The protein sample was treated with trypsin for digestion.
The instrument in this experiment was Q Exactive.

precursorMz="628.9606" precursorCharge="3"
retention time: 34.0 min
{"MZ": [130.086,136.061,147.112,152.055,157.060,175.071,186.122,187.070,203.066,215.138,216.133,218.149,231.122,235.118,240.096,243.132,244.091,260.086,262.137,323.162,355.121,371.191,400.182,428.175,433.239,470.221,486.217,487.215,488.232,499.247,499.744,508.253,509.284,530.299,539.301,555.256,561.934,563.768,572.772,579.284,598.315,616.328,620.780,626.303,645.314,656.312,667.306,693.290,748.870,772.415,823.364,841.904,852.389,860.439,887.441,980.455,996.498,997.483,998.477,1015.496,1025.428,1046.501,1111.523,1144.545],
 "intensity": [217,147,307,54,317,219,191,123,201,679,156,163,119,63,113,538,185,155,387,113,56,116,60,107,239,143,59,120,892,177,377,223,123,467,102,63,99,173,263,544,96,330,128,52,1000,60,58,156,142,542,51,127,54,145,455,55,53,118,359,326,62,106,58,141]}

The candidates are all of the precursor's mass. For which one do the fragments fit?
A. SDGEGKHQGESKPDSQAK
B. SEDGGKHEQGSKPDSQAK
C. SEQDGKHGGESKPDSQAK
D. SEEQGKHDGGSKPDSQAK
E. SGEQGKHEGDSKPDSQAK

Which one? A, SDGEGKHQGESKPDSQAK. For the b and y ions, the match counts are 14 for A, 10 for B, 9 for C, 8 for D and 9 for E.

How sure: 99%
Identified fragments:
147.112: y1
218.149: y2
433.239: y4
645.314: y6
323.162: y6 2+
860.439: y8
1046.501: y10
656.312: y12 2+
748.870: y14 2+
841.904: y16 2+
203.066: b2
260.086: b3
1025.428: b10
620.780: b12 2+
130.086: y1-NH3
579.284: y11-NH3 2+
693.290: b7-H2O
175.071: a2
244.091: internal GEG
428.175: internal PDSQ